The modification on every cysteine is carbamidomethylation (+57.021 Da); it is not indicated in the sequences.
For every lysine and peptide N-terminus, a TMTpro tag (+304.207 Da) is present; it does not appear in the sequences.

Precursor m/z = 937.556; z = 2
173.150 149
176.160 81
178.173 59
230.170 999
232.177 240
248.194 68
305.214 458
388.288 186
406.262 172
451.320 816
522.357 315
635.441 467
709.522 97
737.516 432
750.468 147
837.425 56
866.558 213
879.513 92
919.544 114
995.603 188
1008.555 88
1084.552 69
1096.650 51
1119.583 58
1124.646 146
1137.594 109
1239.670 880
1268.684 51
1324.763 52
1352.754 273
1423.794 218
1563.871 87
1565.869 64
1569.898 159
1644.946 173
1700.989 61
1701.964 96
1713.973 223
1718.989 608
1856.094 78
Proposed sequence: KEEEDLAK
Confidence: firm, 99%
Mods: only the fixed ones | Chemical formula: C64[13C]21H143N13[15N]6O26 | Explained intensity: 57% | Cleavages seen: 7 of 7 | Source protein: Signal transducing adapter molecule 1 (STAM, Q92783) | Protein's organism: Homo sapiens | Residues the ladder does not order: none
Fragment assignments: 305.214 whole tag | 451.320 y1+ | 522.357 y2+ | 635.441 y3+ | 709.522 a1+ | 737.516 b1+ | 750.468 y4+ | 866.558 b2+ | 879.513 y5+ | 995.603 b3+ | 1008.555 y6+ | 1096.650 a4+ | 1119.583 y7-H2O+ | 1124.646 b4+ | 1137.594 y7+ | 1239.670 b5+ | 1324.763 a6+ | 1352.754 b6+ | 1423.794 b7+

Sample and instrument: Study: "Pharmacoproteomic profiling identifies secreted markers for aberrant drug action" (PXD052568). Derived from Homo sapiens. The sample: strain: HepaRG. The protease here was trypsin.